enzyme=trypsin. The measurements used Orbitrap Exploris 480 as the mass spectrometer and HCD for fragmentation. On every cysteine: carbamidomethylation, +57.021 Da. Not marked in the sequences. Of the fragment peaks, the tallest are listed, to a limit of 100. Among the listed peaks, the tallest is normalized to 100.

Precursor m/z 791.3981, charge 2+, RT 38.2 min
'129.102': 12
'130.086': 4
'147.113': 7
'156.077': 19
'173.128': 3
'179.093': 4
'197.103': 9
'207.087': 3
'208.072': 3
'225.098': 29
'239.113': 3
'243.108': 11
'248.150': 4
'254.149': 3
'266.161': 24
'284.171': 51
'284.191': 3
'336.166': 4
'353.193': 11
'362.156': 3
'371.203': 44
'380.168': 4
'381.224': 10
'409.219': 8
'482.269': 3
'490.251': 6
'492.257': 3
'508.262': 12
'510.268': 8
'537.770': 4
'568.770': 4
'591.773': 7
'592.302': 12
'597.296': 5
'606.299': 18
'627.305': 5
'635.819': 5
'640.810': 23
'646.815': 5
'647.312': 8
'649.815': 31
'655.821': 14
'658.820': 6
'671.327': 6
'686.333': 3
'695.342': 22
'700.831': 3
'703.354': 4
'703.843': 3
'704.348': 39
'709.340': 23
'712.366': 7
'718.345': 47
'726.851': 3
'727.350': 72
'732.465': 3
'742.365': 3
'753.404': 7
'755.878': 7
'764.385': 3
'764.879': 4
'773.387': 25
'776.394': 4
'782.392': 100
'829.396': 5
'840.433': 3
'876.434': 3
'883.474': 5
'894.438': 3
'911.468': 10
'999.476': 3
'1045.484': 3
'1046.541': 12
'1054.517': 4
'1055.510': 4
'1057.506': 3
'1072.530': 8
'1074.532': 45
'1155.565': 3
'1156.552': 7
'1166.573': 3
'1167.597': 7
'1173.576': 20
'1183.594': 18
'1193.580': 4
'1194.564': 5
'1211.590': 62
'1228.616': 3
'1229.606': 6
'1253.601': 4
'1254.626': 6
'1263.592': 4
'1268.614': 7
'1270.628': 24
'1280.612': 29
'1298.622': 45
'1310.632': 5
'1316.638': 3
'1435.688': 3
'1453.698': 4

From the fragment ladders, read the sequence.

Charge 2+ and m/z 791.3981 put the neutral mass of the precursor at 1580.782 Da.

The y ions, taken from the C-terminus, build up from water plus a proton (19.018):
y1 147.113: +128.095 = K
y2 284.171: +137.058 = H
y3 371.203: +87.032 = S
y4 508.262: +137.059 = H
y5 671.327: +163.065 = Y
y6 742.365: +71.038 = A
y7 829.396: +87.031 = S
y9 1072.530: +243.134 = tentatively D + K, or R + S, order unknown
y10 1173.576: +101.046 = T
y11 1310.632: +137.056 = H
Remainder from the last y ion to MH+: 271.16 = residues left unassigned

We read the b series from the N-terminus, starting from a proton (1.007):
b(n) 409.219: +408.212 = residues left unassigned
b(n) 510.268: +101.049 = T
b(n) 597.296: +87.028 = S
b(n) 753.404: +156.108 = R
b(n) 840.433: +87.029 = S
b(n) 911.468: +71.035 = A
b(n) 1074.532: +163.064 = Y
b(n) 1211.590: +137.058 = H
b(n) 1298.622: +87.032 = S
b(n) 1435.688: +137.066 = H
Whole peptide (MH+, less water) minus the last b ion: 128.09 = K

What the steps support is [gap 271.16]HTSRSAYHSHK; they leave the rest open.

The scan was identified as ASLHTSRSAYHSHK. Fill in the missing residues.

271.16 Da is ASL, whose residues add up to 271.153.
Whole peptide: calculated 1580.781 Da, measured 1580.782.

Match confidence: very strong
Assigned peaks:
129.102 → y1-H2O
130.086 → y1-NH3
147.113 → y1
197.103 → int(HS-CO)
207.087 → int(HS-H2O)
225.098 → int(HS)
239.113 → int(HT)
254.149 → b3-H2O
266.161 → y2-H2O
284.171 → y2
353.193 → y3-H2O
362.156 → int(HSH)
371.203 → y3
381.224 → a4
409.219 → b4
482.269 → a5
490.251 → y4-H2O
492.257 → b5-H2O
508.262 → y4
510.268 → b5
537.770 → b10 2+
597.296 → b6
606.299 → b11 2+
640.810 → b12-H2O 2+
646.815 → y11-H2O 2+
647.312 → y11-NH3 2+
649.815 → b12 2+
655.821 → y11 2+
671.327 → y5
703.354 → y12-H2O 2+
703.843 → y12-NH3 2+
709.340 → b13-H2O 2+
712.366 → y12 2+
718.345 → b13 2+
742.365 → y6
753.404 → b7
755.878 → y13 2+
782.392 → parent-H2O 2+
829.396 → y7
840.433 → b8
883.474 → a9
894.438 → b9-NH3
911.468 → b9
1046.541 → a10
1054.517 → y9-H2O
1055.510 → y9-NH3
1057.506 → b10-NH3
1072.530 → y9
1074.532 → b10
1155.565 → y10-H2O
1156.552 → y10-NH3
1173.576 → y10
1183.594 → a11
1193.580 → b11-H2O
1194.564 → b11-NH3
1211.590 → b11
1270.628 → a12
1280.612 → b12-H2O
1298.622 → b12
1310.632 → y11
1435.688 → b13